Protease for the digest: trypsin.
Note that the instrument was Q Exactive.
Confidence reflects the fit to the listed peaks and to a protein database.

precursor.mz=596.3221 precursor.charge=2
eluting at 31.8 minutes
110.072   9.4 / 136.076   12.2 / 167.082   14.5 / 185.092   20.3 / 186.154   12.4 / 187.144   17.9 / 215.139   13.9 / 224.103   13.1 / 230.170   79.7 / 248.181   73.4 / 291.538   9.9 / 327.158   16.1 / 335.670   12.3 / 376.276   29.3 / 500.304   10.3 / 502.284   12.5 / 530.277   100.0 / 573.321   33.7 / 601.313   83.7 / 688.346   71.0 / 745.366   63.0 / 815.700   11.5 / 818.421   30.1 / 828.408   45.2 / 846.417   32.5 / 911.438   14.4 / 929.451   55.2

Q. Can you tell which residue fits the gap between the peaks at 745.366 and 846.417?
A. The spacing of 101.051 matches threonine (T), whose residue mass is 101.048.

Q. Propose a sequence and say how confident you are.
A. (tmt)-EGNASGTTLL
Confidence in the match: 99%
Close rivals: -

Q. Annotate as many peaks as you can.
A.
| m/z | ion |
|---|---|
| 530.277 | b3 |
| 601.313 | b4 |
| 688.346 | b5 |
| 745.366 | b6 |
| 846.417 | b7 |
| 573.321 | y6-H2O |
| 828.408 | b7-H2O |
| 929.451 | b8-H2O |
| 502.284 | a3 |
| 818.421 | a7 |
| 187.144 | internal TL-CO |
| 215.139 | internal TL |
| 230.170 | tag ion |

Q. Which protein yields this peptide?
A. Elongation factor 1-alpha (eef1a, Q92005), residues 220 to 229.

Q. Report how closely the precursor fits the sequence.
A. A theoretical m/z of 596.3246 puts the error at -4.1 ppm.

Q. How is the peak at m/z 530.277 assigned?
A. The ion b3 gives the peak at m/z 530.277; it corresponds to the first 3 residues (EGN), charge 1+.